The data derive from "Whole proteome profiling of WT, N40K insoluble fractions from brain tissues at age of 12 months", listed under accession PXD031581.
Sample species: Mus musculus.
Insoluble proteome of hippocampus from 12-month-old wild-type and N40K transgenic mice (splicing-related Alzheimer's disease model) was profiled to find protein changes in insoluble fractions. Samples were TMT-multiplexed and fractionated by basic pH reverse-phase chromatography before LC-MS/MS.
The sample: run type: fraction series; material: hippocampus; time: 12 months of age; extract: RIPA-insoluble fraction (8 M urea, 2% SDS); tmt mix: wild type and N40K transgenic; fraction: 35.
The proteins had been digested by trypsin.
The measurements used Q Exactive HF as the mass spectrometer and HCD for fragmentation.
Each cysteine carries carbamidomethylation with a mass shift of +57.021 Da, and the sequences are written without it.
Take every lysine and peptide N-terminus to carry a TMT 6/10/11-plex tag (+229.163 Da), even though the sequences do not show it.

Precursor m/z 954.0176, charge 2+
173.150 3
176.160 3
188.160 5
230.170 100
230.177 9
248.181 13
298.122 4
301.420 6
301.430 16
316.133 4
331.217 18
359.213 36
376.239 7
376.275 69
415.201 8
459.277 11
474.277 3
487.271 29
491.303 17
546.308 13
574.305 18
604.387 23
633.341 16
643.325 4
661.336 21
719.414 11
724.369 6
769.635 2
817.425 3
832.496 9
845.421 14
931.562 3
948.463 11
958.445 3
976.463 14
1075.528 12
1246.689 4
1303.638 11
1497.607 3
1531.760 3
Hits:
  EQSSPSMVLDIDK (prob. 99%)
PTMs: only the fixed ones
Elemental formula: C76[13C]8H141N17[15N]2O28S
Monoisotopic mass: 1906.0123 Da
Error: +4.4 ppm
Cleavages seen: 11 of 12
Source protein: Rho-associated protein kinase 1 (Rock1, P70335)
Precursor neutral mass: 1906.021 Da
Residues whose order the peaks leave open: P5-S6
Fragment ions: y1 at 376.275 | y2 at 491.303 | y3 at 604.387 | y4 at 719.414 | y5 at 832.496 | y6 at 931.562 | y9 at 1246.689 | b1 at 359.213 | b2 at 487.271 | b3 at 574.305 | b4 at 661.336 | b6 at 845.421 | b7 at 976.463 | b8 at 1075.528 | b10 at 1303.638 | b12 at 1531.760 | y2-NH3 at 474.277 | b4-H2O at 643.325 | b7-H2O at 958.445 | a1 at 331.217 | a2 at 459.277 | a3 at 546.308 | a4 at 633.341 | a6 at 817.425 | a7 at 948.463 | internal PSM-H2O at 298.122 | internal PSM at 316.133 | internal PSMV at 415.201 | tag ion at 230.170